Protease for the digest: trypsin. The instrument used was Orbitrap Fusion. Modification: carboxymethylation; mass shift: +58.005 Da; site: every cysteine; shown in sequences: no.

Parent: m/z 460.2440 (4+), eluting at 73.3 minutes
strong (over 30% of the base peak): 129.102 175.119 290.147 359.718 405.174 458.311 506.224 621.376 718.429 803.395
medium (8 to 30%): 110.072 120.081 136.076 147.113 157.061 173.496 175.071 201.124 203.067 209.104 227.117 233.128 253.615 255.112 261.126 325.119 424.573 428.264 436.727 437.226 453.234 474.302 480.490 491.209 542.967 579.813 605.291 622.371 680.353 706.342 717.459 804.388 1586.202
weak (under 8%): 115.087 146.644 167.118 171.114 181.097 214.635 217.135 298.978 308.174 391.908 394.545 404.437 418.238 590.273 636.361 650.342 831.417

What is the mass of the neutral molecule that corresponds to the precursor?
The expression (m/z − 1.00728) × 4 evaluates to 1836.947 Da.

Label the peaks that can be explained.
y1: 175.12
y2: 290.15
y3: 405.17
y4: 506.22
y4(2+): 253.62
y5: 605.29
y6: 706.34
y7: 803.40
y11(2+): 636.36
y11(3+): 424.57
y14(3+): 542.97
AHV internal: 308.17
PFAHVQ internal: 680.35
imm(H): 110.07
imm(F): 120.08

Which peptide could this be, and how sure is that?
NPFAHVQLKPTVTN[+0.9840]DR
Posterior probability: 99%

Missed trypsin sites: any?
Zero missed sites.

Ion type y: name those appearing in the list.
y1, y2, y3, y4, y5, y6, y7, y11 and y14.

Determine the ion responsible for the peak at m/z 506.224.
mz=506.224; ion=y4; description=the last 4 residues (TNDR), charge 1+

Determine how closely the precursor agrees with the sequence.
m/z (calc) = 460.2443; error = -0.7 ppm.